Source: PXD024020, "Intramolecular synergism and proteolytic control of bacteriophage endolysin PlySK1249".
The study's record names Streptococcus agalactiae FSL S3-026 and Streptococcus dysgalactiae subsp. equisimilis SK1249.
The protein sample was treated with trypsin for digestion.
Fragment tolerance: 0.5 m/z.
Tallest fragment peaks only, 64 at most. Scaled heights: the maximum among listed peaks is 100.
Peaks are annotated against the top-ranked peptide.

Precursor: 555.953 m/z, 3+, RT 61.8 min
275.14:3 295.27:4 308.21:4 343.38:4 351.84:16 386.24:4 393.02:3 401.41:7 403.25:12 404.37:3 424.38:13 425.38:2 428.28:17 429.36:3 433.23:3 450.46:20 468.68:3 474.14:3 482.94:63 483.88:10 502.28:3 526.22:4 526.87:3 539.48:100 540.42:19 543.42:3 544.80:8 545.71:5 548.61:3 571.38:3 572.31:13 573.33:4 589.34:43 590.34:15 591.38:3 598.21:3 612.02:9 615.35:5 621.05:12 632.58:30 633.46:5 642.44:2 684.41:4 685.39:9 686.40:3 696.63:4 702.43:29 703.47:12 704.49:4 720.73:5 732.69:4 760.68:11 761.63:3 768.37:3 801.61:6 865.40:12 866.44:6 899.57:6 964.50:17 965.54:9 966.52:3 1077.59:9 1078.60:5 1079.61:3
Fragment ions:
275.14 y2 +QK
403.25 y3 +Q
589.34 y4 +W
702.43 y5 +I
801.61 y6 +V
526.22 y8++ +SY
502.28 b5
615.35 b6 +I
865.40 b8 +SY
433.23 b8++
1077.59 b10 +VI
539.48 b10++
632.58 b11++ +W
760.68 b13++ +QQ
386.24 y3-NH3
571.38 y4-H2O
572.31 y4-NH3
685.39 y5-NH3
424.38 b8-H2O++
351.84 b7++ or y5++
482.94 y7++ or b9++
964.50 b9 or y7
404.37 y3 13C
573.33 y4-NH3 13C
590.34 y4 13C
686.40 y5-NH3 13C
703.47 y5 13C
866.44 b8 13C
1078.60 b10 13C
Peptide: MAANNISYVIWQQK
Estimated confidence: very strong
Matched intensity: 69% | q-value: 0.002 | Residues whose order the peaks leave open: M1-N5, S7-Y8